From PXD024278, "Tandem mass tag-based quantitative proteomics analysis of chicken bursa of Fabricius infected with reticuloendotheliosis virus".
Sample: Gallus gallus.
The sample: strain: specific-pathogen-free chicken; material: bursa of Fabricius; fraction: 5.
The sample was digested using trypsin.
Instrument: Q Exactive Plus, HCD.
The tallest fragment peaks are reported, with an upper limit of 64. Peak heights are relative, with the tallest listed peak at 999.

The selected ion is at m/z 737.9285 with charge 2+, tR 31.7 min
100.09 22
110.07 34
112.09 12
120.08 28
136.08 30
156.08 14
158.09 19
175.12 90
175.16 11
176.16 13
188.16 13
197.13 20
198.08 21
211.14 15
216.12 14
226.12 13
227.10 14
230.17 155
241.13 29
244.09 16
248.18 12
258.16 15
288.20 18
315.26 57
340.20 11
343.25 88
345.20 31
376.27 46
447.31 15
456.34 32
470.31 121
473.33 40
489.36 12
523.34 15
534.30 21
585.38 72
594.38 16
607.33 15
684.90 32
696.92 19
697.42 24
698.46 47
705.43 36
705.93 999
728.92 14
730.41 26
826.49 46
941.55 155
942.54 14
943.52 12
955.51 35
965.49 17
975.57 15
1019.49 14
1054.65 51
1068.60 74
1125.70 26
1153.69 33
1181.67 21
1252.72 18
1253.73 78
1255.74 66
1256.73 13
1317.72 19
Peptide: [TMT6plex]-LLELQDLVM[Oxidation]R
Certainty: 0.99
PTMs: a TMT 6/10/11-plex tag on the N-terminus and oxidation on M9; Monoisotopic mass: 1473.8428 Da; Bond coverage: 8 of 9; Organism: Gallus gallus; Measured neutral mass: 1473.842 Da; Order not shown by the fragments: Q5-D6
Labelled peaks:
| m/z | ion |
|---|---|
| 175.12 | y1 +R |
| 534.30 | y4 +LVM[Oxidation] |
| 343.25 | b1 +[TMT6plex]-L |
| 456.34 | b2 +L |
| 585.38 | b3 +E |
| 698.46 | b4 +L |
| 941.55 | b6 +QD |
| 1054.65 | b7 +L |
| 1153.69 | b8 +V |
| 158.09 | y1-NH3 |
| 258.16 | y2-CH4SO |
| 470.31 | y4-CH4SO |
| 1068.60 | y9-CH4SO |
| 315.26 | a1 |
| 1125.70 | a8 |
| 705.93 | p-CH4SO²⁺ |
| 728.92 | p-H2O²⁺ |
| 112.09 | imm. R-NH3 |
| 230.17 | whole tag |